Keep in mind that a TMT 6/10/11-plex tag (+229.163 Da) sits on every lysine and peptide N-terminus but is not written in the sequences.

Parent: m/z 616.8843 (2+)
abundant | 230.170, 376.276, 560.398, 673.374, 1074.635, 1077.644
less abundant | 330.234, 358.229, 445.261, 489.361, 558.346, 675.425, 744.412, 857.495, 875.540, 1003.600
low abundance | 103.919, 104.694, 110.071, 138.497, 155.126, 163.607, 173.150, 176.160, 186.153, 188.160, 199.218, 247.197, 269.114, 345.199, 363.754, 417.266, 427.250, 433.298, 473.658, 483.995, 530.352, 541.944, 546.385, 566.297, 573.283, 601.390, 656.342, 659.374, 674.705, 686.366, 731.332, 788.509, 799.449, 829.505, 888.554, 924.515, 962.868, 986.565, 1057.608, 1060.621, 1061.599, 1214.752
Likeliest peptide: QSIDALK - high, 99%
PTMs: only the fixed ones | Monoisotopic mass: 1231.7542 Da | Mass error: -0.1 ppm | Order not shown by the fragments: none
What each peak is:
230.170: tag ion
330.234: a1
358.229: b1
376.276: y1
417.266: a2
427.250: b2-H2O
445.261: b2
489.361: y2
530.352: a3
558.346: b3
560.398: y3
656.342: b4-NH3
673.374: b4
675.425: y4
744.412: b5
788.509: y5
829.505: a6
857.495: b6
875.540: y6

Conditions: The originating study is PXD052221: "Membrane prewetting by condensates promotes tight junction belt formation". Species sampled: Canis lupus familiaris. The sample: strain: MDCK-II. Proteolysis: trypsin. The mass spectrometer used for acquisition was Orbitrap Fusion Lumos.